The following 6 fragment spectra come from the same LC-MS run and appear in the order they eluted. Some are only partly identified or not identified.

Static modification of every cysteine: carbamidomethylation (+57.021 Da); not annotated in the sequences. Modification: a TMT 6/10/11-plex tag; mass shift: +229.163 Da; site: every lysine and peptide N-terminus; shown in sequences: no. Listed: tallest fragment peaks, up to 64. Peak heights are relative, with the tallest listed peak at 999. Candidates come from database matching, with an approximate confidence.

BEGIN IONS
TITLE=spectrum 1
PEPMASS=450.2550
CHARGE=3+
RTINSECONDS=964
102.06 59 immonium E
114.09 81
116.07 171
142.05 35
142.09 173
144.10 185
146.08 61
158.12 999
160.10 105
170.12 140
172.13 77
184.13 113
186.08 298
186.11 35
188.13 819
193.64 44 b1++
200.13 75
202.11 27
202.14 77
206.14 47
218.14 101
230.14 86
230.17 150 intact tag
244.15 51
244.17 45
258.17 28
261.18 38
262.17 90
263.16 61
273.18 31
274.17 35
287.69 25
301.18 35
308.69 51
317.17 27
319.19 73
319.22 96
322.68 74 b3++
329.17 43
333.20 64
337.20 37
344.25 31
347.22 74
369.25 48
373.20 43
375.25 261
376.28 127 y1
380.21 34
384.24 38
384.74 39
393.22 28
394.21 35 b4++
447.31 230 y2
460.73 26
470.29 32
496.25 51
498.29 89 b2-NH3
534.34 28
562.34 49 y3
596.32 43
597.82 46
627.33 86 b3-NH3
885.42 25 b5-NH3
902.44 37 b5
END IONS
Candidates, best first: {"REEE(+14.02)DAK": "40%"}

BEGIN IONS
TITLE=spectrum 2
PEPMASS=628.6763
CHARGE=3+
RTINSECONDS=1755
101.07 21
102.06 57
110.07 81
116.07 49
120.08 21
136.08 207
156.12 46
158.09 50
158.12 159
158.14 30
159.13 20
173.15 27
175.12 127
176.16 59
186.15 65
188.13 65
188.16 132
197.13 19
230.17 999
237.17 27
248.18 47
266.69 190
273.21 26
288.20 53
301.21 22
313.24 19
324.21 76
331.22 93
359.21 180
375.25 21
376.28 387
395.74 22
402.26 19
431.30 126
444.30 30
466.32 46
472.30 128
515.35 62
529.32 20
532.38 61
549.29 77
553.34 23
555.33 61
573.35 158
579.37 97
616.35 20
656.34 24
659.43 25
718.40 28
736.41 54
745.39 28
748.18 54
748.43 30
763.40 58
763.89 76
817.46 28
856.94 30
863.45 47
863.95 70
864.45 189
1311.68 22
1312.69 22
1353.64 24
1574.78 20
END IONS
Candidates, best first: unassigned

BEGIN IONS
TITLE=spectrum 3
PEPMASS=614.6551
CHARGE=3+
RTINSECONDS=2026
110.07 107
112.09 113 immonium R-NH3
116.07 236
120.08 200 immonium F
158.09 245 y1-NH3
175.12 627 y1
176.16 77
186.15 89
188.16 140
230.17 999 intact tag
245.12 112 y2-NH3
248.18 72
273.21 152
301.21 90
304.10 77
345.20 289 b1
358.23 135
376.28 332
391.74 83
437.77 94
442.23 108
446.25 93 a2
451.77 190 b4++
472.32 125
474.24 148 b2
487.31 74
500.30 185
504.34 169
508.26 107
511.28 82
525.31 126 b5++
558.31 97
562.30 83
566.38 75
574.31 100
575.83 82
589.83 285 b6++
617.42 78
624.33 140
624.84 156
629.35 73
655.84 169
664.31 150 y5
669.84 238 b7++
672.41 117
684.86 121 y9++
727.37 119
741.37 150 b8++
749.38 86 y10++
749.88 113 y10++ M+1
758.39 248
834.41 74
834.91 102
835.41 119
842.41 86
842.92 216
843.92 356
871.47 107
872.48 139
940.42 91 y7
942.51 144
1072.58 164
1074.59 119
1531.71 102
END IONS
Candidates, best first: {"DEAKFECE(+14.02)VSR": "90%"}

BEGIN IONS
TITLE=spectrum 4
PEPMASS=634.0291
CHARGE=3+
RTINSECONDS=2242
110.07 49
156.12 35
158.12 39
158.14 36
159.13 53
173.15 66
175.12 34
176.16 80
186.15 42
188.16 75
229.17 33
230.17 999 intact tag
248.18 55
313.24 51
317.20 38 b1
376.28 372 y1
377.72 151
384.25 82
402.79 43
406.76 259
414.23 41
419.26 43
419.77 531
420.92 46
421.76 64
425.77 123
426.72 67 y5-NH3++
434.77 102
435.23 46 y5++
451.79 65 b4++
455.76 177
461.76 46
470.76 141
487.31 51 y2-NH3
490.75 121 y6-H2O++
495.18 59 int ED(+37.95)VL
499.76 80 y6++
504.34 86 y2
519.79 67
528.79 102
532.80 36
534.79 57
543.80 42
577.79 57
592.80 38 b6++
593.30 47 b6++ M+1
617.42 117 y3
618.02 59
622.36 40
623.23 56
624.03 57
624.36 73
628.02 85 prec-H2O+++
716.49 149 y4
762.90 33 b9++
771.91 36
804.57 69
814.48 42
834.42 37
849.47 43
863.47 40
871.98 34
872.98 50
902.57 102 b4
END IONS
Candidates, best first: {"SLKDEDVLQK with a calcium ion in place of two protons (+37.947 Da) (unlocalised)": "90%"}

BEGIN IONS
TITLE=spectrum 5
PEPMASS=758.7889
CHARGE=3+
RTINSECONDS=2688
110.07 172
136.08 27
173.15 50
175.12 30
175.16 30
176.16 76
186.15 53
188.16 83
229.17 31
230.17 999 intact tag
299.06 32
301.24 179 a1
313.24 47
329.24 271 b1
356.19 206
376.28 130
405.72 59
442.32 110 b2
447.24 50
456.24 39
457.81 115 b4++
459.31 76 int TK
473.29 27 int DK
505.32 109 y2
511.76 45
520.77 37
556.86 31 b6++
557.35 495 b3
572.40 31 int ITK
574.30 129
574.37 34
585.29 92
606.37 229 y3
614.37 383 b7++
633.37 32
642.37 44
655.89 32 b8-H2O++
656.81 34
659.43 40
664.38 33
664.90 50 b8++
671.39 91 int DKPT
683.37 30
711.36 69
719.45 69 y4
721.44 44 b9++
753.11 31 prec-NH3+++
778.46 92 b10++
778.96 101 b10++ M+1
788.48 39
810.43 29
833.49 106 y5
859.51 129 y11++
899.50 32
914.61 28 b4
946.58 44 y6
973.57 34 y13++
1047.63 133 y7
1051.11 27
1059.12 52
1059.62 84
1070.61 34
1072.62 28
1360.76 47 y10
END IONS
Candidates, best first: {"VIDKPTDTLNITKE": "99%"}

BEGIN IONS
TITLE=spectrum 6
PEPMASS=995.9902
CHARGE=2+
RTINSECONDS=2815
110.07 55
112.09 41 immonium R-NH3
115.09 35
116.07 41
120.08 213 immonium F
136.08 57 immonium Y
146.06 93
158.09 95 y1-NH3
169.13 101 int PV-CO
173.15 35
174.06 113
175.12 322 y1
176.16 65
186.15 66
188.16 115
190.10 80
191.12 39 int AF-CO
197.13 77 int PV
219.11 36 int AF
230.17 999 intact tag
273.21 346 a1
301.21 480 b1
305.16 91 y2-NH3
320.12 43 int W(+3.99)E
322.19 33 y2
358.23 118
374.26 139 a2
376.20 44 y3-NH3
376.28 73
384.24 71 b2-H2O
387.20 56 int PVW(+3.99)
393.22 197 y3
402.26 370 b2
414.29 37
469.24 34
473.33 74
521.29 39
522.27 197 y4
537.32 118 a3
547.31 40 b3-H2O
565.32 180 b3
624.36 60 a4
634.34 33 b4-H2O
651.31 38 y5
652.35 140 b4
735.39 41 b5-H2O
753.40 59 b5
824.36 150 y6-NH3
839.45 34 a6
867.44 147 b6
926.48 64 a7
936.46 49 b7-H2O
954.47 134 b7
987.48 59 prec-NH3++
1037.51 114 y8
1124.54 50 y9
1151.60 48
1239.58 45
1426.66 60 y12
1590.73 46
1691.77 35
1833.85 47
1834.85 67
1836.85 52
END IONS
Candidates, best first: {"ATYSTNSPVW(+3.99)EEAFR": "90%"}

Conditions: This one is from Mus musculus. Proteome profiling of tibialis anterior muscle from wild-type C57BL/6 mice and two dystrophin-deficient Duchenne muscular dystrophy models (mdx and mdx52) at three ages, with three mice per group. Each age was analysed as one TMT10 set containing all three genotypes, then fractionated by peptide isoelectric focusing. Sample details: strain: C57BL/6 background; material: tibialis anterior muscle; health: mixed: healthy and Duchenne muscular dystrophy models; time: 80 weeks of age; multiplexed genotypes: wild type, mdx, mdx52 (3 mice each); fraction: IEF fraction 57. Cleavage enzyme: trypsin. Acquisition: HCD on Q Exactive.